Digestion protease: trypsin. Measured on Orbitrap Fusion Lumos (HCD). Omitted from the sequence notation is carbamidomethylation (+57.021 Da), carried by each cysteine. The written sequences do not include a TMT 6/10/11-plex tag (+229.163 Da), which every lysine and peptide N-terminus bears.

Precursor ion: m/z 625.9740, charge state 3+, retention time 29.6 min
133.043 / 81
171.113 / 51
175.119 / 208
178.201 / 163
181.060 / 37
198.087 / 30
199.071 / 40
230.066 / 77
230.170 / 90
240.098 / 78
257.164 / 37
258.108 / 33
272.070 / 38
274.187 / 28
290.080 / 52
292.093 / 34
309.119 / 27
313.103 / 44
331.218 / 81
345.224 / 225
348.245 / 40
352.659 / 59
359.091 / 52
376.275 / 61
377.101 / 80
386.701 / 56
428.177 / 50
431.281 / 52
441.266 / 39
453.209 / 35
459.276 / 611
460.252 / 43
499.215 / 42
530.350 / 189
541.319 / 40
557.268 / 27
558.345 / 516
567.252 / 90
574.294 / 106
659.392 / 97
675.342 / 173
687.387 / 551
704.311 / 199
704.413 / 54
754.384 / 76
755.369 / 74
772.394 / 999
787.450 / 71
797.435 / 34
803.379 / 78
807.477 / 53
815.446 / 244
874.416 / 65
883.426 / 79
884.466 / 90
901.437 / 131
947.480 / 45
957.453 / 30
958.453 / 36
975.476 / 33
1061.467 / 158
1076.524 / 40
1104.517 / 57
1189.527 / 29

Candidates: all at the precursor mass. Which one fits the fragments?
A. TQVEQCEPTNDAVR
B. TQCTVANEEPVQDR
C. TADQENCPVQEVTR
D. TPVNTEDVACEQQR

The peptide is TQVEQCEPTNDAVR (A). Ion matches (b and y): 18 for A, 3 for B, 2 for C and 2 for D.

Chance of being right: 99%
Assigned peaks:
  772.394 y7
  459.276 b2
  687.387 b4
  558.345 b3
  815.446 b5
  345.224 y3
  175.119 y1
  530.350 a3
  675.342 y6
  1061.467 y9
  901.437 y8
  574.294 y5
  659.392 a4
  230.170 tag ion
  331.218 b1
  133.043 imm C(cam)
  883.426 y8-H2O
  240.098 internal-EQ-H2O
  754.384 y7-H2O
  755.369 y7-NH3
  787.450 a5
  1104.517 b7
  386.701 y7(2+)
  431.281 a2
  290.080 internal-CE
  171.113 internal-AV
  428.177 internal-PTND
  947.480 a6
  460.252 y4
  499.215 internal-PTNDA
  1076.524 a7
  541.319 b3-NH3
  441.266 b2-H2O
  272.070 internal-CE-H2O
  257.164 y2-NH3
  958.453 b6-NH3
  797.435 b5-H2O
  258.108 internal-EQ
  975.476 b6
  1189.527 y10
  274.187 y2
  557.268 y5-NH3